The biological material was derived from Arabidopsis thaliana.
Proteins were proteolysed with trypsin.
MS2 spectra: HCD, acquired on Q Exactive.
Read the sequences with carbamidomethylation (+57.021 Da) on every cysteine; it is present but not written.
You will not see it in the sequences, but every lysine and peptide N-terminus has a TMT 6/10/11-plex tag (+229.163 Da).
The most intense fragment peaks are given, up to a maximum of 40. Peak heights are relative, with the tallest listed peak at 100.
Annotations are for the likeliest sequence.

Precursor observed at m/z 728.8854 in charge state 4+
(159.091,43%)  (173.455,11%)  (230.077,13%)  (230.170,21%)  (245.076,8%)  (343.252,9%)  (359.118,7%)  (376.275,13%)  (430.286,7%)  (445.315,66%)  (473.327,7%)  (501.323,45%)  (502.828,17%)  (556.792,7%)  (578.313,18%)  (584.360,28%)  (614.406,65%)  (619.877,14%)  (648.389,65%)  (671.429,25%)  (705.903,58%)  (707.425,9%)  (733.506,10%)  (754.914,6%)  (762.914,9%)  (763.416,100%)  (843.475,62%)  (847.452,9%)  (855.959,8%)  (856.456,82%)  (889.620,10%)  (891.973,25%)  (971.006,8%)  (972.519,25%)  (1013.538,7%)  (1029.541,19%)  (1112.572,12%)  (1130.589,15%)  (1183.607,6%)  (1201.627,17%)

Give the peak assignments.
y1 +K = 376.28, y4 +GVK = 889.62, y4(2+) = 445.32, y5(2+) +D = 502.83, y6(2+) +Y = 584.36, y7(2+) +A = 619.88, y8(2+) +G = 648.39, y9(2+) +D = 705.90, y10(2+) +D = 763.42, y11(2+) +W = 856.46, y12(2+) +A = 891.97, y14(2+) +GT = 971.01, b1 +L = 343.25, b2 +S = 430.29, b3 +A = 501.32, b4 +I = 614.41, b5 +G = 671.43, b7 +GD = 843.48, b8 +E = 972.52, b9 +G = 1029.54, b10 +T = 1130.59, b11 +A = 1201.63, y11-H2O(2+) = 847.45, b10-H2O = 1112.57, b11-H2O = 1183.61, a3 = 473.33, internal GGD = 230.08, internal DE = 245.08, internal GGDE = 359.12, immonium W = 159.09, tag ion = 230.17

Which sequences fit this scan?
#1 LSAIGGDEGTAWDDGAYDGVKK (prob. 99%)